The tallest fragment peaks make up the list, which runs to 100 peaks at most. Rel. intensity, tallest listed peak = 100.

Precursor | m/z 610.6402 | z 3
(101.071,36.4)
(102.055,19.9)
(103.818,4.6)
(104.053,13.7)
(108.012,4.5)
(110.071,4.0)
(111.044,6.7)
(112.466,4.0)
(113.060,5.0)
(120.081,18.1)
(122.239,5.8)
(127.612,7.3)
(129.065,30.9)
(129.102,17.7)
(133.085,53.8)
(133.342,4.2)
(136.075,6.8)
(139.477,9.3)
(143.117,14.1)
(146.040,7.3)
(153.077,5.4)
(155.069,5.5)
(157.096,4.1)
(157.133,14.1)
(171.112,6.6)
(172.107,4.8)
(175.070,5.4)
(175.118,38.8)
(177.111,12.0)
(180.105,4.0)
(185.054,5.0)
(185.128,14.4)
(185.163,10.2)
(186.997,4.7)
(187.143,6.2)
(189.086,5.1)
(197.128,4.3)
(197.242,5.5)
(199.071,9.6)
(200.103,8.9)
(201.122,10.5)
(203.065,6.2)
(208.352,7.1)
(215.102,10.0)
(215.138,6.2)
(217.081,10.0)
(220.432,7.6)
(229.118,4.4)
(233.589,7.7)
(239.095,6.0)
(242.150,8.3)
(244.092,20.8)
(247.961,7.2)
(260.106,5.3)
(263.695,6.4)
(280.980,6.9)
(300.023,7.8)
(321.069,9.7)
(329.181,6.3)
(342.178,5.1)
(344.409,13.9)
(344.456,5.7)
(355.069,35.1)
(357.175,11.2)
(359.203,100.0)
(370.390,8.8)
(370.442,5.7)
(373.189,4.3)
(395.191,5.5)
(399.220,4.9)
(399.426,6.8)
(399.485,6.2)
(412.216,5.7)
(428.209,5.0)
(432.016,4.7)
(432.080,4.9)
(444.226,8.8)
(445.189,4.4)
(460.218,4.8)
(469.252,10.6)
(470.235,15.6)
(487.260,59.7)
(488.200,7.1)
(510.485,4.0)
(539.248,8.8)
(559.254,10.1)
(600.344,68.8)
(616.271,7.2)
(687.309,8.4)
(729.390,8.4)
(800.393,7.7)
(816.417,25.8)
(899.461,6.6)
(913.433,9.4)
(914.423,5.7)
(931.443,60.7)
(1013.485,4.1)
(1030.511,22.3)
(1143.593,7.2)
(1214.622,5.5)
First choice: GADLMQALVDSELQPSR (99%)
Chemical formula: C76H128N22O28S
Precursor mass error: -0.1 ppm
Explained intensity: 63%
Source protein: Tyrosine--tRNA ligase (tyrS, P0AGK0)
Location: 356-372
Precursor neutral mass: 1828.899 Da
Residues whose order the peaks leave open: G1-A2, M5-Q6, P15-S16
Assigned peaks:
| m/z | ion |
|---|---|
| 175.118 | y1 |
| 359.203 | y3 |
| 180.105 | y3++ |
| 487.260 | y4 |
| 600.344 | y5 |
| 729.390 | y6 |
| 816.417 | y7 |
| 931.443 | y8 |
| 1030.511 | y9 |
| 1143.593 | y10 |
| 1214.622 | y11 |
| 129.065 | b2 |
| 244.092 | b3 |
| 357.175 | b4 |
| 616.271 | b6 |
| 687.309 | b7 |
| 800.393 | b8 |
| 899.461 | b9 |
| 342.178 | y3-NH3 |
| 469.252 | y4-H2O |
| 470.235 | y4-NH3 |
| 913.433 | y8-H2O |
| 914.423 | y8-NH3 |
| 1013.485 | y9-NH3 |
| 101.071 | a2 |
| 329.181 | a4 |
| 157.133 | int(AL-CO) |
| 172.107 | int(QA-CO) |
| 175.070 | int(DS-CO) |
| 185.054 | int(DS-H2O) |
| 185.128 | int(AL) |
| 189.086 | int(SE-CO) |
| 199.071 | int(SE-H2O) |
| 200.103 | int(QA) |
| 201.122 | int(DL-CO) |
| 203.065 | int(DS) |
| 215.102 | int(VD) |
| 217.081 | int(SE) |
| 229.118 | int(DL) |
| 242.150 | int(LQ) |
| 260.106 | int(MQ) |
| 373.189 | int(LMQ) |
| 399.220 | int(ALVD) |
| 444.226 | int(LMQA) |
| 445.189 | int(DSEL) |
| 102.055 | imm E |
| 104.053 | imm M |

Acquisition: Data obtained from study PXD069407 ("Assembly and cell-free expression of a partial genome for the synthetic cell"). Conditions of this sample: material: cell-free expression reaction (PURE system); time: 16 h at 37 °C; extract: tryptic digest. The enzyme used for digestion was trypsin. Recorded on Q Exactive.